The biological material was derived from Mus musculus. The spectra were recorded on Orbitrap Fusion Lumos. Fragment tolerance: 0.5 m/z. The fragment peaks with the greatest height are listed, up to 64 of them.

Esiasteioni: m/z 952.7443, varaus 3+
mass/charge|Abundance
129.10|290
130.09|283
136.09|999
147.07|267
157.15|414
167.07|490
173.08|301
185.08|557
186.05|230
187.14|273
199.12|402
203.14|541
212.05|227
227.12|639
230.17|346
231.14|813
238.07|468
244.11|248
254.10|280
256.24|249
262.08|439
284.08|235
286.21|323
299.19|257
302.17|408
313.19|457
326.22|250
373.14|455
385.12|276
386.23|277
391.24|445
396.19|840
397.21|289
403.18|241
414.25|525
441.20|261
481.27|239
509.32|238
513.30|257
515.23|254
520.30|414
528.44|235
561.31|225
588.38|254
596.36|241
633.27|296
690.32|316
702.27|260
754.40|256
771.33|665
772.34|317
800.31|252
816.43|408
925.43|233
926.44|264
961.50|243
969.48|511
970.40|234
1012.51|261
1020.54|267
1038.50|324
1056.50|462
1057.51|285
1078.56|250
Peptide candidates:
* TEATQGLDYVPSAGTIS(+79.97)PTSS(+79.97)LEEDK	weak, 45%
* TEATQGLDYVPSAGTISPT(+79.97)SS(+79.97)LEEDK	very weak, 10%
* TEATQGLDYVPSAGTISPTS(+79.97)S(+79.97)LEEDK	very weak, 5%
* TEATQGLDYVPSAGTIS(+79.97)PT(+79.97)SSLEEDK	very weak, 5%
The doubt is over which residue is modified.
What each peak is (best match): y1-H2O = 129.10, Y immonium = 136.09, y1 = 147.07, a2 = 203.14, b2 = 231.14, y2-H2O = 244.11, y2 = 262.08, b3-H2O = 284.08, b3 = 302.17, b4-H2O = 385.12, y3 = 391.24, b4 = 403.18, b5-H2O = 513.30, y4 = 520.30, b6 = 588.38, y5 = 633.27, y6-H3PO4 = 702.27, y6 = 800.31, b8 = 816.43, b9-H2O = 961.50, b10 = 1078.56